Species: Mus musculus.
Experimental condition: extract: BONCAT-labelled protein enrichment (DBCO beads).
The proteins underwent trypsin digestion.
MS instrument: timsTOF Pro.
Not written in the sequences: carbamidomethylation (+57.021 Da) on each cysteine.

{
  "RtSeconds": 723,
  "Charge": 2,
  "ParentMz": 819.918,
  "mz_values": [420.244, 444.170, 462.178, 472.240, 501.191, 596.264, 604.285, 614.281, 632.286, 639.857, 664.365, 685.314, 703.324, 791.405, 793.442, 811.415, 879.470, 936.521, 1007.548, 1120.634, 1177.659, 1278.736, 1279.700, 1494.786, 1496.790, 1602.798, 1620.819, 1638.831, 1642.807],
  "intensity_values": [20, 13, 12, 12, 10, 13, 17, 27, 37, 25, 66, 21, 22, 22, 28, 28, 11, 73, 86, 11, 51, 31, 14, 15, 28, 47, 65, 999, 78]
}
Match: GSSETGLAGSKPFSSVK
Estimated probability: 99%
Mods: none
Formula: C70H115N19O26
Bond coverage: 9 of 16
Protein match: Pleckstrin homology domain containing, family A member 5 (Plekha5, E9Q6H8)
Protein positions: 883-899
Protein's organism: Mus musculus
Order taken from the database: S3-E4, G9-K11, P12-F13, S14-K17
Peaks accounted for: 420.24 -> y4 | 664.37 -> y6 | 936.52 -> y9 | 1007.55 -> y10 | 1120.63 -> y11 | 1177.66 -> y12 | 639.86 -> y13++ | 1494.79 -> y15 | 791.41 -> y16++ | 462.18 -> b5 | 632.29 -> b7 | 703.32 -> b8 | 444.17 -> b5-H2O | 501.19 -> b6-H2O | 614.28 -> b7-H2O | 685.31 -> b8-H2O | 811.42 -> p-NH3++ | 1638.83 -> p